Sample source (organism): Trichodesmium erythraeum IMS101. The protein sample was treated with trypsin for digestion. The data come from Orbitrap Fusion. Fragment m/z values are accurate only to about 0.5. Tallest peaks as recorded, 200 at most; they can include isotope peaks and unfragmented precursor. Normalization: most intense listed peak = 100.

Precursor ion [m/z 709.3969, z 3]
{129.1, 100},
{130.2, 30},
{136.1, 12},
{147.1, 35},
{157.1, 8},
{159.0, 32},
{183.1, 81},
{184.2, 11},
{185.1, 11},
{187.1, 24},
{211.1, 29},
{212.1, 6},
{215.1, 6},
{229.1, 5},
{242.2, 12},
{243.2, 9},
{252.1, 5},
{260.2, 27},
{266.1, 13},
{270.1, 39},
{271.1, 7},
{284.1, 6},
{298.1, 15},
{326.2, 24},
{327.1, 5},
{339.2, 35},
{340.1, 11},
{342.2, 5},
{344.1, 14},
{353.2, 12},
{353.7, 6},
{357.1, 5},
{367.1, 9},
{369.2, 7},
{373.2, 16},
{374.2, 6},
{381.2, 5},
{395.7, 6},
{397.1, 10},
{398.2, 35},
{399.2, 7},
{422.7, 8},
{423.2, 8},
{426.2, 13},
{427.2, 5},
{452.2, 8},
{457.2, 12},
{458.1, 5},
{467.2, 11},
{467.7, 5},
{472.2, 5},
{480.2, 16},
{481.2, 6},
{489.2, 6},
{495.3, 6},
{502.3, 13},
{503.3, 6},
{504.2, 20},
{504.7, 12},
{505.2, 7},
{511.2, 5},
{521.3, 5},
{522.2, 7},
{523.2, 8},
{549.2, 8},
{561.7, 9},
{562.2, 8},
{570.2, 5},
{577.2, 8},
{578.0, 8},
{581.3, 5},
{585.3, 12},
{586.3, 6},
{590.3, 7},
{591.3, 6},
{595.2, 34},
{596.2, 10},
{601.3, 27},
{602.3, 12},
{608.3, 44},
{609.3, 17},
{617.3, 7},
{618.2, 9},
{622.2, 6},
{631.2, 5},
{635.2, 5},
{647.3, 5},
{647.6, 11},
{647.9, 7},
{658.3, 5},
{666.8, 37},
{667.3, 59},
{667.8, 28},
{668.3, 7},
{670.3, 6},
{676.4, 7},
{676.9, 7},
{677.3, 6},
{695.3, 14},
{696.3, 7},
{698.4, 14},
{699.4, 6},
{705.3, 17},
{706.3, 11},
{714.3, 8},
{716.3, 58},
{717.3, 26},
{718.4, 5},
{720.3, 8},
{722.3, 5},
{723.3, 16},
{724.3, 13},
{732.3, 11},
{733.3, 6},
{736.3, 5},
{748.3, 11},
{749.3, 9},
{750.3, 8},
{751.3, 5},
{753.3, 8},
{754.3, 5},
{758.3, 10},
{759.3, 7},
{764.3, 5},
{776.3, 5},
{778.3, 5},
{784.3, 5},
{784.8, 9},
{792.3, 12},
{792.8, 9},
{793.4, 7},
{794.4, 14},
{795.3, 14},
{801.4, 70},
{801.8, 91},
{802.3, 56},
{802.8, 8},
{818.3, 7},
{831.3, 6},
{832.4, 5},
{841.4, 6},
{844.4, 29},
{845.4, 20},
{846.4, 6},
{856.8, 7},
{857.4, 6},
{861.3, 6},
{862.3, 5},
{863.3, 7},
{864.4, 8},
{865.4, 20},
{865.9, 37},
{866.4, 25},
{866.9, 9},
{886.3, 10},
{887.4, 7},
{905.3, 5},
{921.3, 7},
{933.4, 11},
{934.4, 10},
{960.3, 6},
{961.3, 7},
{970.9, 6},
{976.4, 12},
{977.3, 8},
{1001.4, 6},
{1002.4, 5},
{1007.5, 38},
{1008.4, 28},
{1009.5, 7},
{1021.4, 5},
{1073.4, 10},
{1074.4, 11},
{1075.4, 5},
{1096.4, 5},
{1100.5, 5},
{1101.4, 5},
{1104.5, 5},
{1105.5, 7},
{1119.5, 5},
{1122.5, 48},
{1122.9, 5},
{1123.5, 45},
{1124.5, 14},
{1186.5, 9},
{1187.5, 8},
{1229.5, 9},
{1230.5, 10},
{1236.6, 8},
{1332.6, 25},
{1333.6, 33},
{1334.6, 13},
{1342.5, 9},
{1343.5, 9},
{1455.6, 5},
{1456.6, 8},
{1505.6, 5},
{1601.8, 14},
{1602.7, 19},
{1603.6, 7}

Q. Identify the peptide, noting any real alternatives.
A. VSPIKPGDPIDYKDVELLK
Confidence: 99%

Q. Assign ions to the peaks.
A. 129.1 -> y1-H2O; 801.8 -> y14 2+; 667.3 -> y11 2+; 716.3 -> y6; 1122.5 -> y9; 1007.5 -> y8; 865.9 -> y15 2+; 147.1 -> y1; 398.2 -> b8 2+; 159.0 -> a2; 844.4 -> y7; 1008.4 -> y8 M+1; 601.3 -> y5; 260.2 -> y2; 717.3 -> y6 M+1; 1332.6 -> y11; 187.1 -> b2 or y3 2+; 845.4 -> y7 M+1; 504.2 -> y8 2+; 373.2 -> y3; 1601.8 -> y14; 794.4 -> b8; 698.4 -> y6-H2O; 502.3 -> y4; 266.1 -> b3-H2O; 602.3 -> y5 M+1; 136.1 -> Y immonium; 647.6 -> y17 3+; 397.1 -> b4; 618.2 -> y10 2+; 561.7 -> y9 2+; 284.1 -> b3; 503.3 -> y4 M+1; 374.2 -> y3 M+1; 622.2 -> b6; 1119.5 -> b11; 776.3 -> b8-H2O

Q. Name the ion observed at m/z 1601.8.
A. The ion y14 gives the peak at m/z 1601.8; it corresponds to the last 14 residues (PGDPIDYKDVELLK), charge 1+.